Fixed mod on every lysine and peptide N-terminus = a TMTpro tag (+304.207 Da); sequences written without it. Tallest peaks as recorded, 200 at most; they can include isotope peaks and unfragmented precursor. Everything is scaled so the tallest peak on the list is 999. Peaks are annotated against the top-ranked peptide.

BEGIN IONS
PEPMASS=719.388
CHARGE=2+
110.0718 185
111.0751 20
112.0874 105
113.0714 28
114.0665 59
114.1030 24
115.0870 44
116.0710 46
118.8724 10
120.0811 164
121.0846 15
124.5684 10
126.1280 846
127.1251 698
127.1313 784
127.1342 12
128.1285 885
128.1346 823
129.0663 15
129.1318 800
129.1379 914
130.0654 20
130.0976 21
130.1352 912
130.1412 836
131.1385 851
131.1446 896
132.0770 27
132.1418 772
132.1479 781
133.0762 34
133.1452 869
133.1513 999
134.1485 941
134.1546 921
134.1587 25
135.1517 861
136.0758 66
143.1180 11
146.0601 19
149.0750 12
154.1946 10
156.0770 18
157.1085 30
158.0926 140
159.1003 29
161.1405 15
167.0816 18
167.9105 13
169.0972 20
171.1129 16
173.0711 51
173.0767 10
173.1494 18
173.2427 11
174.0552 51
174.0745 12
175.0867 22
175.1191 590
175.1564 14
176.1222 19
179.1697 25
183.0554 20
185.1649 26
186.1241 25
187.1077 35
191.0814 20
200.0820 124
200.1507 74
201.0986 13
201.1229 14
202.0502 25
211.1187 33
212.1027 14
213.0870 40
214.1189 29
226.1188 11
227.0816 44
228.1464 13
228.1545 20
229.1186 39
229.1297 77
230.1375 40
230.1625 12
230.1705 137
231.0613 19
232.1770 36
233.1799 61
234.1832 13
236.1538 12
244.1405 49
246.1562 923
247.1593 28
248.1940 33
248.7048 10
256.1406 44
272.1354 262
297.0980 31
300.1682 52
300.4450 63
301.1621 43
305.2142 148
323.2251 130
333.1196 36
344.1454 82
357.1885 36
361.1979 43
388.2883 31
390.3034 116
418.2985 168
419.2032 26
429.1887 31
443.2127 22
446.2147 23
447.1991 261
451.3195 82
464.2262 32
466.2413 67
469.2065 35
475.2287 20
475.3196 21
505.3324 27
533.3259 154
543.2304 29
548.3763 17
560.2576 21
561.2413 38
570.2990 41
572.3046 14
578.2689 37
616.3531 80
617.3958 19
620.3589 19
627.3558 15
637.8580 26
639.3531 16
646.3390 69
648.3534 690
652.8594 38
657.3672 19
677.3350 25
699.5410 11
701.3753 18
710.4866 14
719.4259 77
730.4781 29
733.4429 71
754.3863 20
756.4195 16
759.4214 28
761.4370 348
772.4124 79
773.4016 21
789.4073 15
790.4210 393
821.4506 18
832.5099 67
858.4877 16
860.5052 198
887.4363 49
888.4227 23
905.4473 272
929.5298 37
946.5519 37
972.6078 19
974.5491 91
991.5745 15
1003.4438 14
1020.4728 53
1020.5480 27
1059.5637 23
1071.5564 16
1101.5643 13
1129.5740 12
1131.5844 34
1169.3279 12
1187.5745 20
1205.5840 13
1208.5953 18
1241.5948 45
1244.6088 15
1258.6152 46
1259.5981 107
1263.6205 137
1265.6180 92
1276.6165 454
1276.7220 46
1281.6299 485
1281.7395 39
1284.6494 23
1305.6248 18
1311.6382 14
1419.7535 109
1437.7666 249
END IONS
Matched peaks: y1 175.1191, y2 246.1562, y3 464.2262, y4 578.2689, y5 677.3350, y6 790.4210, y7 905.4473, y8 1020.4728, b1 418.2985, b2 533.3259, b3 648.3534, b4 761.4370, b5 860.5052, b6 974.5491, y1-18 157.1085, y1-17 158.0926, y2-18 228.1464, y2-17 229.1297, y3-18 446.2147, y3-17 447.1991, y4-18 560.2576, y4-17 561.2413, y6-17 773.4016, y7-18 887.4363, y7-17 888.4227, y8-17 1003.4438, a1 390.3034, a2 505.3324, a3 620.3589, a4 733.4429, a5 832.5099, a6 946.5519, precursor 1437.7666, int VN-28 186.1241, int DL-28 201.1229, int VN 214.1189, int DL 229.1186, int DD 231.0613, int NW[Dioxidation] 333.1196, int DDL 344.1454, int DDLV 443.2127, imm R-17 112.0874, cleaved tag 305.2142, reporter 126.1280, reporter 127.1251, reporter 127.1313, reporter 127.1342, reporter 128.1285, reporter 128.1346, reporter 129.1318, reporter 129.1379, reporter 130.1352, reporter 130.1412, reporter 131.1385, reporter 131.1446, reporter 132.1418, reporter 132.1479, reporter 133.1452, reporter 133.1513, reporter 134.1485, reporter 134.1546, reporter 134.1587, reporter 135.1517, y1 M+1 176.1222, y2 M+1 247.1593
Proposed peptide: LDDLVNW[Dioxidation]AR [90%]
Theoretical neutral mass: 1436.7584 Da
Bonds covered: 8 of 8
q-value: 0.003
From protein: NADH dehydrogenase [ubiquinone] iron-sulfur protein 7, mitochondrial (NDUFS7, O75251)
Protein positions: 67-75
Protein's organism: Homo sapiens
Observed mass: 1436.761 Da

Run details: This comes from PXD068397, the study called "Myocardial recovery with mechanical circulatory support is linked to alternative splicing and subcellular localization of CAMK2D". The sample originates from Homo sapiens. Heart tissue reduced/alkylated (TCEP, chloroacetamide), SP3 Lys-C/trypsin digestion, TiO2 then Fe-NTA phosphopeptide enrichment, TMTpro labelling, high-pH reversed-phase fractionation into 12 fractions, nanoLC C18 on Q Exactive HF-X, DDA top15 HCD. Digestion: trypsin. MS instrument: Q Exactive HF-X. The software merged each recognised isotope cluster into one peak at charge 1.